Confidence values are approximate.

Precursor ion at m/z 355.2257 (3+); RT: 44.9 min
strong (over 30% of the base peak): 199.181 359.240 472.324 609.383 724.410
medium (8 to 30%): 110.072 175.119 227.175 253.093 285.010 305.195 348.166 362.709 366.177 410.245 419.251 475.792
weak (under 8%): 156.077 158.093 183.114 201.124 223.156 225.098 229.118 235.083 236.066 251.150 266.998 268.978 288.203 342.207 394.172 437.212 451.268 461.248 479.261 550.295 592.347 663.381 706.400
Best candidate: LLIDHLALR
Estimated confidence: 99%
Mods: none
Molecular formula: C49H86N14O12
Calculated monoisotopic mass: 1062.6550 Da
Precursor error: +0.3 ppm
Matched intensity: 89%
Protein: Ribosome quality control complex subunit TCF25 (TCF25, Q9BQ70)
Residues: 384-392
Observed mass: 1062.655 Da
Residues whose order the peaks leave open: none
Annotated peaks: {"110.072": "imm H", "158.093": "y1-NH3", "175.119": "y1", "199.181": "a2", "201.124": "internal ID-CO", "223.156": "internal HL-CO", "225.098": "internal DH-CO", "227.175": "b2", "229.118": "internal ID", "251.150": "internal HL", "253.093": "internal DH", "288.203": "y2", "305.195": "y5++", "359.240": "y3", "362.709": "y6++", "366.177": "internal IDH", "410.245": "y7-H2O++", "419.251": "y7++", "437.212": "internal DHLA", "472.324": "y4", "475.792": "y8++", "479.261": "internal LIDH", "592.347": "b5", "609.383": "y5", "706.400": "y6-H2O", "724.410": "y6"}

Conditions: Sampled organism(s): Homo sapiens. Ions fragmented via HCD.